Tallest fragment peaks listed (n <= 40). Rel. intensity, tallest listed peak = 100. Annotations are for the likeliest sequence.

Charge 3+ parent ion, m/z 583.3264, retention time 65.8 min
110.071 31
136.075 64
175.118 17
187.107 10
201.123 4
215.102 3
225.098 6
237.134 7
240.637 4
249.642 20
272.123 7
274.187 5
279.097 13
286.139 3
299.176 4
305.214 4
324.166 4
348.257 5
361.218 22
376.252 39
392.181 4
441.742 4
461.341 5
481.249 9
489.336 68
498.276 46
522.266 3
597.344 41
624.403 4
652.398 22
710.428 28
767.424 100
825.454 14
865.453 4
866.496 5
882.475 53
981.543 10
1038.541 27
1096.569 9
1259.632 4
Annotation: y1 175.118 | y2 274.187 | y3 361.218 | y4 498.276 | y4++ 249.642 | y5 597.344 | y5++ 299.176 | y6 710.428 | y7 825.454 | y8 882.475 | y8++ 441.742 | y9 981.543 | y10 1096.569 | y11 1259.632 | b1 376.252 | b2 489.336 | b3 652.398 | b4 767.424 | b5 866.496 | b7 1038.541 | y4-NH3 481.249 | y4-H2O++ 240.637 | y8-NH3 865.453 | a1 348.257 | a2 461.341 | a3 624.403 | internal-SV 187.107 | internal-DV 215.102 | internal-HS 225.098 | internal-VH 237.134 | internal-DVG 272.123 | internal-YD 279.097 | internal-GDI 286.139 | internal-VHS 324.166 | internal-LYD 392.181 | immonium H 110.071 | immonium Y 136.075 | cleaved tag 305.214
Match: [TMTpro]-ALYDVGDIVHSVR
How sure: almost certain
Competing matches: n/a
PTMs: a TMTpro tag on the N-terminus
Chemical formula: C72[13C]7H127N19[15N]2O23
Error: -0.9 ppm
Intensity explained: 99%
Source protein: Lysine-specific demethylase 3A (KDM3A, Q9Y4C1)
Protein's organism: Homo sapiens
Precursor neutral mass: 1746.957 Da
Residues whose order the peaks leave open: none

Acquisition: The sample derives from Homo sapiens. Recorded for this sample: material: cells. Digestion enzyme: trypsin. The data were collected using HCD fragmentation.